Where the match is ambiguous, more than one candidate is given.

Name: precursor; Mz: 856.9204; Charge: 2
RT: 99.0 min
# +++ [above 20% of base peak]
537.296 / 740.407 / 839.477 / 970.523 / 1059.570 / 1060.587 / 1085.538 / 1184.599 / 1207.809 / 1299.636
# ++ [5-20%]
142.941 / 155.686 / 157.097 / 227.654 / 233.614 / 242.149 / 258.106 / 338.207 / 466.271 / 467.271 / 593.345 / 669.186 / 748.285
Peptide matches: {"GVEQDVDMVFASFIR": "near certain"}
Chemical formula: C76H117N19O24S
Matched intensity: 54%
Cleavages seen: 8 of 14
Organism: Homo sapiens
Ions assigned: y5 593.345, y6 +F 740.407, y7 +V 839.477, y8 +M 970.523, y9 +D 1085.538, y10 +V 1184.599, y11 +D 1299.636, b2 +GV 157.097, int EQ 258.106

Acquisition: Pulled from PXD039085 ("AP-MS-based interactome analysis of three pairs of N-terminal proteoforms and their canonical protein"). The sample was taken from Homo sapiens. Proteins were cut into peptides with trypsin. The spectra come from Q Exactive HF, and fragmentation was by HCD.